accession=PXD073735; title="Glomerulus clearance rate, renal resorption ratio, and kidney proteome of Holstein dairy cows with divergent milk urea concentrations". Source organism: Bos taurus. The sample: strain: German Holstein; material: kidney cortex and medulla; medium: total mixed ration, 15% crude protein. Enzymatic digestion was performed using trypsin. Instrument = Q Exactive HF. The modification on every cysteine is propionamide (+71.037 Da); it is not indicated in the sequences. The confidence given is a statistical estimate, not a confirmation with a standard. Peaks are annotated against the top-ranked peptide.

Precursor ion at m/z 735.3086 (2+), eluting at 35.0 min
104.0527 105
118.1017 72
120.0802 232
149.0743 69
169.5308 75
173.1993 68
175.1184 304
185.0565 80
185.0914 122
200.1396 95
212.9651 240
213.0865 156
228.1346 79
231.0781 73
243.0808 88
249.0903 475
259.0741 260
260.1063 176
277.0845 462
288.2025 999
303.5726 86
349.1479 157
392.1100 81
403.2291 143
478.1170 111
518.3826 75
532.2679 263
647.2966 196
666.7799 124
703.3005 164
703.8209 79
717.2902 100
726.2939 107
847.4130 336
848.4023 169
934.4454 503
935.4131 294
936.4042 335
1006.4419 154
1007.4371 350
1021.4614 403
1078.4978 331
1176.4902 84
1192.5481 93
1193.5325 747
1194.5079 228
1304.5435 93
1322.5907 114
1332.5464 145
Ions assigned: y1 +R 175.1184, y2 +L 288.2025, y3 +D 403.2291, y4 +E 532.2679, y5 +D 647.2966, y7 +LS 847.4130, y8 +S 934.4454, y10 +GS 1078.4978, y11 +N[+0.9840] 1193.5325, b2 +M[+15.9949]E 277.0845, b3 +N[+0.9840] 392.1100, y11-NH3 1176.4902, b2-CH4SO 213.0865, b2-H2O 259.0741, a2 249.0903, parent-CH4SO++ 703.3005, parent-H2O++ 726.2939, imm. M 104.0527
Candidates:
1. M[+15.9949]EN[+0.9840]GSSLSDEDLR (almost certain, 99%)
Modified residues: oxidation on M1 and deamidation on N3 | Chemical formula: C56H92N16O28S | Matched intensity: 56% | Backbone bonds with an ion: 9 of 12 | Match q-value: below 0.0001 | Residues the ladder does not order: M1-E2, G4-S5, L7-S8